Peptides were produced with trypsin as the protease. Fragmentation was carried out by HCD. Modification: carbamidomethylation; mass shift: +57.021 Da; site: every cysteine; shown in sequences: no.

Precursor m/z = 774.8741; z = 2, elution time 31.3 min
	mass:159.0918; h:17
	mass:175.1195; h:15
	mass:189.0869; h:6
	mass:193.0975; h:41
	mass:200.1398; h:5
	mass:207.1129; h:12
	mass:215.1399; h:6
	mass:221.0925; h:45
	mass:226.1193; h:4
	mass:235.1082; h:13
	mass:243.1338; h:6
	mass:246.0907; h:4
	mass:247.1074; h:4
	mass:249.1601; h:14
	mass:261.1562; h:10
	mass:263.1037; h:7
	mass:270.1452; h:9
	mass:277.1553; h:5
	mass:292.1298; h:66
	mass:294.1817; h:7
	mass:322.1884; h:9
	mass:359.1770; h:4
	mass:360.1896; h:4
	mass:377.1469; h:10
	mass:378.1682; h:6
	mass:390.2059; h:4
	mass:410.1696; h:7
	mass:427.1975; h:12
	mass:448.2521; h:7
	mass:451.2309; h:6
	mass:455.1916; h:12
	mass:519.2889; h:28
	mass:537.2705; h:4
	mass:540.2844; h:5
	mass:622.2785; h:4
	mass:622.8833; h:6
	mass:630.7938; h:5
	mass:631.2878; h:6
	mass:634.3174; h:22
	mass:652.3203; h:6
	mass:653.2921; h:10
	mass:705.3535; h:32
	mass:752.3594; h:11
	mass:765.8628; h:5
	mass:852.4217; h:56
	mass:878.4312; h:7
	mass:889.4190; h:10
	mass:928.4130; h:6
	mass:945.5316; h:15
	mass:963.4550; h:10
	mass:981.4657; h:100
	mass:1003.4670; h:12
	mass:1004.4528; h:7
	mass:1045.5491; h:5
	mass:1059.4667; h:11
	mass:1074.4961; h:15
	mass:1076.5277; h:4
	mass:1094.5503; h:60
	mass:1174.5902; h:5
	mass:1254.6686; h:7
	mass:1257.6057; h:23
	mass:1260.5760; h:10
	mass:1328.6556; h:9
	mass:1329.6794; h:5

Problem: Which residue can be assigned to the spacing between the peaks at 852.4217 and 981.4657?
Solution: A gap of 129.0440 fits glutamate (E), residue mass 129.0426.

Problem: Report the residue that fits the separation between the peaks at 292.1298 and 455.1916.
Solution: A gap of 163.0618 fits tyrosine (Y), residue mass 163.0633.

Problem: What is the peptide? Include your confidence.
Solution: GYAYIEFADASSVR
Estimated confidence: 0.99

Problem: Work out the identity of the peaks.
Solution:
  175.12 y1
  448.25 y4
  519.29 y5
  634.32 y6
  705.35 y7
  852.42 y8
  981.47 y9
  1094.55 y10
  1257.61 y11
  1328.66 y12
  221.09 b2
  292.13 b3
  455.19 b4
  963.46 y9-H2O
  193.10 a2
  427.20 a4
  765.86 p-H2O^2
  207.11 YA-CO internal
  215.14 IE-CO internal
  235.11 YA internal
  243.13 IE internal
  249.16 YI-CO internal
  277.16 YI internal
  390.21 IEF internal